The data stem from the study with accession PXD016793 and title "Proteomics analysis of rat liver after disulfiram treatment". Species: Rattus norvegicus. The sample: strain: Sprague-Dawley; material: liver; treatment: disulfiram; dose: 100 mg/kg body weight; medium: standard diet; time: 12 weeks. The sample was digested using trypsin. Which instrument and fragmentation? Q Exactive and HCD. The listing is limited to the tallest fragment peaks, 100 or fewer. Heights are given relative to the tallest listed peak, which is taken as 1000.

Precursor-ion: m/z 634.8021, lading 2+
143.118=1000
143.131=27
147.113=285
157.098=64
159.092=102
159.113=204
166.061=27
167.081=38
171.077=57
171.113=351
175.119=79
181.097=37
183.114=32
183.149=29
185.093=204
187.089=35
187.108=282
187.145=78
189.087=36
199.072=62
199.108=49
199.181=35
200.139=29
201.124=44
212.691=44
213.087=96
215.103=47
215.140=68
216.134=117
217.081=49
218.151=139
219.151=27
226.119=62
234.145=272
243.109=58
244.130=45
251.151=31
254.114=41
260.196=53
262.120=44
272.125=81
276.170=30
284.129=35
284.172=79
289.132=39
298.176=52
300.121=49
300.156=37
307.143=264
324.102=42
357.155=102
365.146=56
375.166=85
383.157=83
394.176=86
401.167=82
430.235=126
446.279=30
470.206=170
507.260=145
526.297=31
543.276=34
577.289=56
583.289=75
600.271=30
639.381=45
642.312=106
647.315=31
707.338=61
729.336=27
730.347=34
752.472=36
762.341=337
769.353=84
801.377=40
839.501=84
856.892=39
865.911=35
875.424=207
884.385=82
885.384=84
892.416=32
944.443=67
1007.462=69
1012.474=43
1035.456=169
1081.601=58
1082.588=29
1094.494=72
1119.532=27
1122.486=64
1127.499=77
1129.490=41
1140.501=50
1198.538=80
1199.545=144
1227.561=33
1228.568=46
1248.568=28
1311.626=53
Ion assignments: 147.113 y_1 | 187.108 a_2 | 215.103 b_2 | 216.134 y_2-H2O | 234.145 y_2 | 394.176 y_3 | 507.260 y_4 | 577.289 y_9(2+) | 647.315 b_5 | 762.341 b_6 | 875.424 b_7 | 1007.462 a_8 | 1035.456 b_8 | 1094.494 a_9 | 1122.486 b_9
Possible sequences:
1. DVFREDLC(cam)SK, almost certain, 99%
PTMs: carbamidomethylation on C8; Formula: C53H85N15O19S; Monoisotopic mass: 1267.5867 Da; Bonds covered: 7 of 9; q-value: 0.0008; Cleavage: one end was not made by the enzyme; Order taken from the database: F3-E5